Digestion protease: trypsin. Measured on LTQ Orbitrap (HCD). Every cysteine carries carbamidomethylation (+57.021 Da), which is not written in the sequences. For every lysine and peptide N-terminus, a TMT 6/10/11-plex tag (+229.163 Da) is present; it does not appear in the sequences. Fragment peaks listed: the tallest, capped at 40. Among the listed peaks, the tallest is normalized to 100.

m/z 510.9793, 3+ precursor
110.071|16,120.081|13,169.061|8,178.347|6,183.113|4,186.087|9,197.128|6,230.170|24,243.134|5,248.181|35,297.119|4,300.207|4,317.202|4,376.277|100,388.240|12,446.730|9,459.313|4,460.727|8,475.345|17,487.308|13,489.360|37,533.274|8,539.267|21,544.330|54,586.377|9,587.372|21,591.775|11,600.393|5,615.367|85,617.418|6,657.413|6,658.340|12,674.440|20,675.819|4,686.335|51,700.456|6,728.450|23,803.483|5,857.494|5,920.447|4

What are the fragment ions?
y1 +K = 376.277, y2 +L = 489.360, y3 +Q = 617.418, y4 +G = 674.440, y5 +E = 803.483, b1 +S = 317.202, b2 +A = 388.240, b3 +V = 487.308, b4 +G = 544.330, b5 +A = 615.367, b6 +L = 728.450, b7 +E = 857.494, y3-NH3 = 600.393, y4-NH3 = 657.413, a3 = 459.313, a5 = 587.372, a6 = 700.456, GQ internal = 186.087, LE internal = 243.134, whole tag = 230.170

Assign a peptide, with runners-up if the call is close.
SAVGALEGQLK - 99%